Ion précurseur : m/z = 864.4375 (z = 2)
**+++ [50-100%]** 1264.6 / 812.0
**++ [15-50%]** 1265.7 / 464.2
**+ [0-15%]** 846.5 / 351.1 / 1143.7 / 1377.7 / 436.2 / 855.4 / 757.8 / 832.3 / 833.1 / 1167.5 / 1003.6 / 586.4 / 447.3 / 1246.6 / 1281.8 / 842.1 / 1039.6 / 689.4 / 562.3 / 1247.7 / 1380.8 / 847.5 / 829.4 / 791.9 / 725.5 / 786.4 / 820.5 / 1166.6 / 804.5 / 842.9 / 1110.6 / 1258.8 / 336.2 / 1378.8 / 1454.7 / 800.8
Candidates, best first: {"[Carbamidomethyl]-VGHLPGATNVYDVNSK": 0.85, "other": 0.15}
PTMs: carbamidomethylation on the N-terminus | Formula: C75H118N22O25 | Mass error: -2.0 ppm | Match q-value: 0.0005 | Stretches of unproven order: T8-V10, N14-K16
Fragment annotation: 1264.6: y12, 1265.7: y12 iso1, 464.2: b4, 351.1: b3, 1377.7: y13, 436.2: a4, 855.4: p-H2O^2+, 757.8: y14^2+, 1167.5: y11, 1003.6: b10, 447.3: y4, 1246.6: y12-H2O, 1281.8: b12, 1039.6: y9, 689.4: b7, 562.3: y5, 1380.8: b13, 725.5: y6, 786.4: y15^2+, 1166.6: b11, 1110.6: y10, 1378.8: y13 iso1

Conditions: The sample was prepared from Staphylococcus aureus subsp. aureus str. Newman. The sample: strain: Newman; material: cells; medium: chemically defined medium without methionine; treatment: methionine addition after methionine deprivation; dose: 10 mM methionine; time: 60 min after methionine addition; method: Orbitrap Elite, label-free. Proteins were digested with trypsin. Acquired with CID fragmentation. The fragment scans are low resolution (about ±0.5 m/z).